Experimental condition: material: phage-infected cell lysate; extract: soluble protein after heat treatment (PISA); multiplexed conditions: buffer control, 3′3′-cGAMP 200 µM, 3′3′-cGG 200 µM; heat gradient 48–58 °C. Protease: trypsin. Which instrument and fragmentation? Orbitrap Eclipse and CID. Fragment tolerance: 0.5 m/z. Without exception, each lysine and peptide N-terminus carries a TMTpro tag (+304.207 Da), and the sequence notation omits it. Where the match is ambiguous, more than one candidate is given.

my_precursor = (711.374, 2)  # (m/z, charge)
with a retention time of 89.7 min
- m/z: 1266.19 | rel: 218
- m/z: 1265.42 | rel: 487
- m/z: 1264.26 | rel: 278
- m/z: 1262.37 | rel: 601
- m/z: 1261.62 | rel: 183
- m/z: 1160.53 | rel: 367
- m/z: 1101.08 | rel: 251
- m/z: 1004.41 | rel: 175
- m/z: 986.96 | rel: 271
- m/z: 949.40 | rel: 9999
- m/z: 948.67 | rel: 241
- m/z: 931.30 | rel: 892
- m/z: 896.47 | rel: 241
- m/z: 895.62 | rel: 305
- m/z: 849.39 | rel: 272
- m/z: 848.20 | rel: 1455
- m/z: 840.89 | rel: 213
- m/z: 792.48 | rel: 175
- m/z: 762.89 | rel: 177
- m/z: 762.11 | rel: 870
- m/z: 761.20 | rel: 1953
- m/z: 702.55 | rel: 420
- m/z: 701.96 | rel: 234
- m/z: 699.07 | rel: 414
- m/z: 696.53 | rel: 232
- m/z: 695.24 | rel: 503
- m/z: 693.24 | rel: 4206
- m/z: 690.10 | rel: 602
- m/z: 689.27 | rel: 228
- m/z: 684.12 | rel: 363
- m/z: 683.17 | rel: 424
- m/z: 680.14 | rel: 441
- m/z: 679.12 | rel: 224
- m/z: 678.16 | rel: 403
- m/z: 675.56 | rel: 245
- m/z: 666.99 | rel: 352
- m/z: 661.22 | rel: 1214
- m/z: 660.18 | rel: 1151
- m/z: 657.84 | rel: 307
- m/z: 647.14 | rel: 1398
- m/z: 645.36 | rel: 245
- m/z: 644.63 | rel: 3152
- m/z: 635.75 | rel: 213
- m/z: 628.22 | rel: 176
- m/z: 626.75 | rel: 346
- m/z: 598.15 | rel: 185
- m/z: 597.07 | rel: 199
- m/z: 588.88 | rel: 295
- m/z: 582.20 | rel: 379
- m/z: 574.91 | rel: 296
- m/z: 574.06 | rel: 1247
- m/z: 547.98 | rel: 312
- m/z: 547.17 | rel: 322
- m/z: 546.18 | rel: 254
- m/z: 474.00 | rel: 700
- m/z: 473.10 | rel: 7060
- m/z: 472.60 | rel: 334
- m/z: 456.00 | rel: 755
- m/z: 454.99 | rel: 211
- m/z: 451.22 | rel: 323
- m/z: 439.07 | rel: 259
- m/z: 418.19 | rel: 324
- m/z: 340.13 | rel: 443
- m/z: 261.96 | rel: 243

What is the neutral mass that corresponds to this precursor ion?
Mass (neutral) 1420.733 Da, computed as (m/z − 1.00728) × 2.

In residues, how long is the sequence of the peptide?
The peptide has 10 residues.

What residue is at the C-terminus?
Residue: aspartate (D).

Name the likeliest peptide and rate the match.
1. LEITSTPNQD (99%)

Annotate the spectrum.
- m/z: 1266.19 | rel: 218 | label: unassigned
- m/z: 1265.42 | rel: 487 | label: unassigned
- m/z: 1264.26 | rel: 278 | label: unassigned
- m/z: 1262.37 | rel: 601 | label: unassigned
- m/z: 1261.62 | rel: 183 | label: unassigned
- m/z: 1160.53 | rel: 367 | label: b8
- m/z: 1101.08 | rel: 251 | label: unassigned
- m/z: 1004.41 | rel: 175 | label: unassigned
- m/z: 986.96 | rel: 271 | label: unassigned
- m/z: 949.40 | rel: 9999 | label: b6
- m/z: 948.67 | rel: 241 | label: unassigned
- m/z: 931.30 | rel: 892 | label: b6-H2O
- m/z: 896.47 | rel: 241 | label: unassigned
- m/z: 895.62 | rel: 305 | label: unassigned
- m/z: 849.39 | rel: 272 | label: b5 13C
- m/z: 848.20 | rel: 1455 | label: b5
- m/z: 840.89 | rel: 213 | label: unassigned
- m/z: 792.48 | rel: 175 | label: unassigned
- m/z: 762.89 | rel: 177 | label: unassigned
- m/z: 762.11 | rel: 870 | label: unassigned
- m/z: 761.20 | rel: 1953 | label: b4
- m/z: 702.55 | rel: 420 | label: unassigned
- m/z: 701.96 | rel: 234 | label: unassigned
- m/z: 699.07 | rel: 414 | label: unassigned
- m/z: 696.53 | rel: 232 | label: unassigned
- m/z: 695.24 | rel: 503 | label: unassigned
- m/z: 693.24 | rel: 4206 | label: unassigned
- m/z: 690.10 | rel: 602 | label: unassigned
- m/z: 689.27 | rel: 228 | label: unassigned
- m/z: 684.12 | rel: 363 | label: unassigned
- m/z: 683.17 | rel: 424 | label: unassigned
- m/z: 680.14 | rel: 441 | label: unassigned
- m/z: 679.12 | rel: 224 | label: unassigned
- m/z: 678.16 | rel: 403 | label: unassigned
- m/z: 675.56 | rel: 245 | label: unassigned
- m/z: 666.99 | rel: 352 | label: unassigned
- m/z: 661.22 | rel: 1214 | label: y6
- m/z: 660.18 | rel: 1151 | label: b3
- m/z: 657.84 | rel: 307 | label: unassigned
- m/z: 647.14 | rel: 1398 | label: unassigned
- m/z: 645.36 | rel: 245 | label: unassigned
- m/z: 644.63 | rel: 3152 | label: unassigned
- m/z: 635.75 | rel: 213 | label: unassigned
- m/z: 628.22 | rel: 176 | label: unassigned
- m/z: 626.75 | rel: 346 | label: unassigned
- m/z: 598.15 | rel: 185 | label: unassigned
- m/z: 597.07 | rel: 199 | label: unassigned
- m/z: 588.88 | rel: 295 | label: unassigned
- m/z: 582.20 | rel: 379 | label: unassigned
- m/z: 574.91 | rel: 296 | label: y5 13C
- m/z: 574.06 | rel: 1247 | label: y5
- m/z: 547.98 | rel: 312 | label: unassigned
- m/z: 547.17 | rel: 322 | label: b2
- m/z: 546.18 | rel: 254 | label: unassigned
- m/z: 474.00 | rel: 700 | label: y4 13C
- m/z: 473.10 | rel: 7060 | label: y4
- m/z: 472.60 | rel: 334 | label: unassigned
- m/z: 456.00 | rel: 755 | label: y4-NH3
- m/z: 454.99 | rel: 211 | label: y4-H2O
- m/z: 451.22 | rel: 323 | label: unassigned
- m/z: 439.07 | rel: 259 | label: unassigned
- m/z: 418.19 | rel: 324 | label: b1
- m/z: 340.13 | rel: 443 | label: unassigned
- m/z: 261.96 | rel: 243 | label: y2

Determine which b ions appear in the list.
b1, b2, b3, b4, b5, b6 and b8.

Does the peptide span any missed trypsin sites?
No missed sites.

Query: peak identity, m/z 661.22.
You are looking at y6 at m/z 661.22, which corresponds to the last 6 residues (STPNQD), charge 1+.

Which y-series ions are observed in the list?
y2, y4, y5 and y6.